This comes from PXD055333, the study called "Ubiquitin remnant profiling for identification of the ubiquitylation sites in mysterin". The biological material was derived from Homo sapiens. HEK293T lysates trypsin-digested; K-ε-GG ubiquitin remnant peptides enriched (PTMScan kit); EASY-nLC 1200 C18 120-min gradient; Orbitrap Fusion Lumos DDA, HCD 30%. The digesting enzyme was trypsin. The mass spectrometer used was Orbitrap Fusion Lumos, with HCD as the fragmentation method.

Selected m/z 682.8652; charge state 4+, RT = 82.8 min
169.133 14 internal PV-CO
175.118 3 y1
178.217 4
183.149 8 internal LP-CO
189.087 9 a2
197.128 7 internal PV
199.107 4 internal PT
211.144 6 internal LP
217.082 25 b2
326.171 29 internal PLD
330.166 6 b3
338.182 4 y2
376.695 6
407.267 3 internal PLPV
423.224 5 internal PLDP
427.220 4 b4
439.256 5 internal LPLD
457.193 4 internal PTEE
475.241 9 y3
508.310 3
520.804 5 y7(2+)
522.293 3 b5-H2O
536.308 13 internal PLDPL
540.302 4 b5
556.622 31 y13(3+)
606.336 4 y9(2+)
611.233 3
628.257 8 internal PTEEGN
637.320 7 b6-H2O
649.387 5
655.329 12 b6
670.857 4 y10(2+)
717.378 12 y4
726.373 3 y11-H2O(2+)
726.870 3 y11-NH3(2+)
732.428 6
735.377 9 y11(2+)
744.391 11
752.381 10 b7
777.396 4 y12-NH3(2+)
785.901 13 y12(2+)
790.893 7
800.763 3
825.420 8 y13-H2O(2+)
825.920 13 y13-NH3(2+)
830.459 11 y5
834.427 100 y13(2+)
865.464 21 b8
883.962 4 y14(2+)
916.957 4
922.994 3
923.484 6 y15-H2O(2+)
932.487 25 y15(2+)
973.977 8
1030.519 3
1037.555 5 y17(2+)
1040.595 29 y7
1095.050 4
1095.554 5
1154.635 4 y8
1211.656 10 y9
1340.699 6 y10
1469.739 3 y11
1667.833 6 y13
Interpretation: SELPLDPLPVPTEEGNPLLK(+114.04)HYR
How sure: very strong
Other contenders: none found
Modified residues: a diglycine remnant of ubiquitin on K20; Error: +3.1 ppm; Matched intensity: 88%; From protein: Neutral amino acid transporter B(0) (SLC1A5, Q15758); Order taken from the database: S1-E2, P17-L18